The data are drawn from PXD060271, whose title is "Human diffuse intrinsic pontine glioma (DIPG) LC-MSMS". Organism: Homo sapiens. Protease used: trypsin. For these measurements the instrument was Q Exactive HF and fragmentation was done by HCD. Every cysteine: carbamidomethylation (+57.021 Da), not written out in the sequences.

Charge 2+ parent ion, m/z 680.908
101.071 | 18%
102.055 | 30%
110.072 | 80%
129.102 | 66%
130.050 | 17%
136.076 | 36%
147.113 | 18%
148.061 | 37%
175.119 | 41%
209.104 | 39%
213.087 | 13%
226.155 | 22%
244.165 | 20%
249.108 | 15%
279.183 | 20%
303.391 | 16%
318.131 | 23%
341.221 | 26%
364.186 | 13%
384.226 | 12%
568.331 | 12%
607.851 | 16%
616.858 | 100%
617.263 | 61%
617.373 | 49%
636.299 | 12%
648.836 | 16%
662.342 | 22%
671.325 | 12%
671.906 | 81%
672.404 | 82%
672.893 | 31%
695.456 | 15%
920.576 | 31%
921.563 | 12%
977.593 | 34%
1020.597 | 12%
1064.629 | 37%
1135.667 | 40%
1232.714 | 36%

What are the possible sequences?
KPASGPGAVVRPPK - very high

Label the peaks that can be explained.
| m/z | ion |
|---|---|
| 129.102 | y1-H2O |
| 147.113 | y1 |
| 226.155 | b2 |
| 244.165 | y2 |
| 279.183 | b3-H2O |
| 341.221 | y3 |
| 384.226 | b4 |
| 568.331 | y12^2 |
| 607.851 | b13^2 |
| 616.858 | y13^2 |
| 671.906 | precursor-H2O^2 |
| 672.404 | precursor-NH3^2 |
| 695.456 | y6 |
| 920.576 | y9 |
| 977.593 | y10 |
| 1020.597 | b11 |
| 1064.629 | y11 |
| 1135.667 | y12 |
| 1232.714 | y13 |

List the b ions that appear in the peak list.
b2, b4, b11 and b13.

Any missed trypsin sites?
Zero.

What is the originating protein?
RNA exonuclease 4 (REXO4, Q9GZR2), residues 48 to 61.